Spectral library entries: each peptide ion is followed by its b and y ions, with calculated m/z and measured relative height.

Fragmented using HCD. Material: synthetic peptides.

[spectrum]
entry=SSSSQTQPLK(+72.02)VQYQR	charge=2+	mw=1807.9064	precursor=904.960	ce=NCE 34
175.071		4 [b2]
175.119		6 [y1]
262.103		2 [b3]
303.178		6 [y2]
466.241		8 [y3]
477.194		3 [b5]
552.314		2 [y8^2]
578.242		2 [b6]
594.299		15 [y4]
693.368		18 [y5]
861.444		9 [y14^2]
893.484		12 [y6]
1006.568		5 [y7]
1103.621		100 [y8]
1231.679		18 [y9]
1332.727		23 [y10]
1460.786		3 [y11]

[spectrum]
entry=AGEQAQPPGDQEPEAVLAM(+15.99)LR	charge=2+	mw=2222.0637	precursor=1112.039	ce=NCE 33
175.119		64 [y1]
258.108		50 [b3]
386.167		27 [b4]
457.204		28 [b5]
819.911		100 [y15^2]
1015.560		50 [y9]
1541.763		30 [y14]
1638.816		38 [y15]

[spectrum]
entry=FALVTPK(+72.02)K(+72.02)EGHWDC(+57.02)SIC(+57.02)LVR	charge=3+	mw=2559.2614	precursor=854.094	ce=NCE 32
175.119		28 [y1]
219.113		100 [b2]
274.187		7 [y2]
332.197		52 [b3]
387.271		1 [y3]
431.265		10 [b4]
454.228		1 [y7^2]
515.303		2 [b8^2]
532.313		4 [b5]
608.335		1 [b10^2]
629.366		1 [b6]
701.821		1 [y11^2]
827.417		1 [b13^2]
829.482		1 [b7]
907.449		4 [y7]
950.949		1 [b15^2]
966.459		4 [y14^2]
1022.476		7 [y8]
1065.509		1 [y16^2]
1087.506		1 [b17^2]
1115.043		6 [y17^2]
2013.974		2 [b16]

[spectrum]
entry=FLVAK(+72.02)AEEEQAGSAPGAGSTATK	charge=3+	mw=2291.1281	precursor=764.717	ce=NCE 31
147.113		100 [y1]
248.160		2 [y2]
261.160		13 [b2]
319.198		2 [y3]
360.228		5 [b3]
395.209		18 [y9^2]
430.727		2 [y10^2]
431.265		1 [b4]
507.277		1 [y5]
564.299		7 [y6]
602.302		2 [y14^2]
609.306		1 [b10^2]
631.381		6 [b5]
635.336		5 [y7]
644.825		3 [b11^2]
692.357		9 [y8]
702.419		2 [b6]
752.370		3 [b14^2]
789.410		46 [y9]
831.461		4 [b7]
860.447		4 [y10]
947.479		4 [y11]
1004.501		6 [y12]
1075.538		2 [y13]
1089.546		2 [b9]
1217.605		1 [b10]

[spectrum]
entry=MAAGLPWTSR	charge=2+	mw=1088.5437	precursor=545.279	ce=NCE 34
175.119		84 [y1]
203.085		44 [b2]
274.122		14 [b3]
323.669		7 [y5^2]
331.143		12 [b4]
363.199		8 [y3]
541.280		18 [b6]
549.278		9 [y4]
646.331		100 [y5]
816.436		17 [y7]
887.473		19 [y8]

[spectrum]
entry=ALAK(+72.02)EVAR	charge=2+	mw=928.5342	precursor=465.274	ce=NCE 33
175.119		19 [y1]
185.128		28 [b2]
246.156		7 [y2]
256.166		3 [b3]
337.695		6 [y5^2]
345.224		12 [y3]
373.214		6 [y6^2]
429.756		2 [y7^2]
474.267		36 [y4]
674.383		34 [y5]
745.420		100 [y6]
755.430		1 [b7]
858.504		3 [y7]

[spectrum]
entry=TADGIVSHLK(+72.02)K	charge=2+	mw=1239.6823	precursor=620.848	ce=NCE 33
147.113		67 [y1]
173.092		52 [b2]
288.119		17 [b3]
342.706		2 [y5^2]
345.140		33 [b4]
347.229		30 [y2]
392.240		8 [y6^2]
448.782		2 [y7^2]
458.225		12 [b5]
460.313		24 [y3]
477.293		12 [y8^2]
534.806		21 [y9^2]
557.293		2 [b6]
570.325		13 [y10^2]
597.372		23 [y4]
684.404		65 [y5]
781.384		3 [b8]
783.472		100 [y6]
894.468		4 [b9]
896.556		10 [y7]
953.578		35 [y8]
1068.605		74 [y9]
1094.584		24 [b10]
1139.642		6 [y10]

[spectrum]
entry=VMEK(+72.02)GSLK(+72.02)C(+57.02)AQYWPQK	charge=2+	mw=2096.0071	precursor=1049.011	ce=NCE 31
147.113		21 [y1]
231.116		12 [b2]
275.171		9 [y2]
360.159		12 [b3]
372.224		100 [y3]
509.268		8 [b8^2]
558.303		35 [y4]
560.275		22 [b4]
617.296		13 [b5]
640.808		1 [y9^2]
704.328		5 [b6]
721.367		18 [y5]
849.425		12 [y6]
911.929		9 [b14^2]
920.462		31 [y7]
933.956		15 [y14^2]
1177.559		3 [b9]
1280.609		3 [y9]
1376.655		2 [b11]
1537.747		8 [y12]
1539.718		2 [b12]
1950.909		1 [b15]